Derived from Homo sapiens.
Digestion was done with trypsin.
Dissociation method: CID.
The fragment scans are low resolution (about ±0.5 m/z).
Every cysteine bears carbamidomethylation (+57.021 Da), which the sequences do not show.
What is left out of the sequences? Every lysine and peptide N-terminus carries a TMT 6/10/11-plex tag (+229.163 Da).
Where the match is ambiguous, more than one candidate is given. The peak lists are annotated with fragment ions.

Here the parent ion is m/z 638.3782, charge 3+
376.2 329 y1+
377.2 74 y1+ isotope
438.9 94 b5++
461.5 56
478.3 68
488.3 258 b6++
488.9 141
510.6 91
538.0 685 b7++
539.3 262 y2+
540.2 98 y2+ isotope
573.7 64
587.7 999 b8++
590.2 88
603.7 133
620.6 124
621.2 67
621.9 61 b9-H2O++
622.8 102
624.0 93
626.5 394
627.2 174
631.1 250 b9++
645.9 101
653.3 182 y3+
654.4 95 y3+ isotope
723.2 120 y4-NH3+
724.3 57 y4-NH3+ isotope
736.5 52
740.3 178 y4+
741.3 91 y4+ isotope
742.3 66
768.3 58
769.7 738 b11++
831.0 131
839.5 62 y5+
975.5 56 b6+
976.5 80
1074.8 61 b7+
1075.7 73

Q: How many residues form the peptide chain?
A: It has 12 residues.

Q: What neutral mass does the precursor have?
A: The m/z less the proton mass (1.00728), all multiplied by 3, is 1912.113 Da.

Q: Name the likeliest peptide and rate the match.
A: ILEQYVVVSNYK
Assignment confidence: 0.99

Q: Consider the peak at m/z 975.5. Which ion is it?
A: Peak m/z 975.5 -> b6+: the first 6 residues (ILEQYV), charge 1+.

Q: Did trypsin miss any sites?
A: Zero missed sites.

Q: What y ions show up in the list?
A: y1, y2, y3, y4 and y5.

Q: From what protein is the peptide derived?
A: SH3 and PX domain-containing protein 2A (SH3PXD2A, Q5TCZ1), residues 167 to 178.